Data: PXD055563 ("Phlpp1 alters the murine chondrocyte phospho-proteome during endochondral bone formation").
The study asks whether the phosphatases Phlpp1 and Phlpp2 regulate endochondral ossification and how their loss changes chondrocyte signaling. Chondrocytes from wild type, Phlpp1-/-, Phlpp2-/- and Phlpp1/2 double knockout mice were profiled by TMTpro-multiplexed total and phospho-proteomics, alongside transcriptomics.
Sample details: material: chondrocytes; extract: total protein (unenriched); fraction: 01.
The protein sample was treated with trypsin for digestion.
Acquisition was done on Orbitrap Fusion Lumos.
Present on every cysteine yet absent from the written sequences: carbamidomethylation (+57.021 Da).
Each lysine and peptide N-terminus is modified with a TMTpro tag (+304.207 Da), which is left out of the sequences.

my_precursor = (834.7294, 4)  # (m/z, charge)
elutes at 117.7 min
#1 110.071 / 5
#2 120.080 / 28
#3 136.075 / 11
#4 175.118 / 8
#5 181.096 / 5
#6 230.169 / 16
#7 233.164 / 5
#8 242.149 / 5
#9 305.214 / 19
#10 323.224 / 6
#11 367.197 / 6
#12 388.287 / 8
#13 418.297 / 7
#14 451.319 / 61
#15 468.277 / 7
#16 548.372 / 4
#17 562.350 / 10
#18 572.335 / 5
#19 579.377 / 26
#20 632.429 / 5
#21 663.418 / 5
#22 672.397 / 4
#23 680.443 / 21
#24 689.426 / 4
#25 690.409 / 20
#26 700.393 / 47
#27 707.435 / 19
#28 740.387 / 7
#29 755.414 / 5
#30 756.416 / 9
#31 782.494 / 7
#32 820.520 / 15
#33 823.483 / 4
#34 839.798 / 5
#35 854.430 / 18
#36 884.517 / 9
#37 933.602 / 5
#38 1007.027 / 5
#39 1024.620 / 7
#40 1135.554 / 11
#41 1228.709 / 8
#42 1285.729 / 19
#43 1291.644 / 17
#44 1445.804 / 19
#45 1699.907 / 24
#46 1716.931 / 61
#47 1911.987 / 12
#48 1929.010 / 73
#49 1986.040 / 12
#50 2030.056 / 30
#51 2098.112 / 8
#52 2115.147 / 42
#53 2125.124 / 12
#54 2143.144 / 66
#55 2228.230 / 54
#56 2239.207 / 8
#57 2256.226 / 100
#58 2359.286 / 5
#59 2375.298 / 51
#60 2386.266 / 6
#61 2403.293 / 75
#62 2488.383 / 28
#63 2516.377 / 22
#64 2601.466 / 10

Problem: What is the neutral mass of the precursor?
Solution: Mass (neutral) 3334.888 Da, computed as (m/z − 1.00728) × 4.

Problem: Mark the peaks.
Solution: imm F = 120.080 | int. LQ = 242.149 | cleaved tag = 305.214 | y_1 = 451.319 | y_2-17 = 562.350 | y_2 = 579.377 | y_3-18 = 689.426 | y_3-17 = 690.409 | y_3 = 707.435 | y_4 = 820.520 | y_5 = 933.602 | b_15-17^2 = 1007.027 | b_10 = 1445.804 | b_12-17 = 1699.907 | b_12 = 1716.931 | b_14-17 = 1911.987 | b_14 = 1929.010 | b_15 = 2030.056 | a_16 = 2115.147 | b_16-18 = 2125.124 | b_16 = 2143.144 | a_17 = 2228.230 | b_17-17 = 2239.207 | b_17 = 2256.226 | a_18 = 2375.298 | b_18-17 = 2386.266 | b_18 = 2403.293 | a_19 = 2488.383 | b_19 = 2516.377

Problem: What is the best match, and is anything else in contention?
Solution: RLPEVQGVFDRDPDTLLFLLQQK (0.99)

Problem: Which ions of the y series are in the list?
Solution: y1, y2, y3, y4 and y5.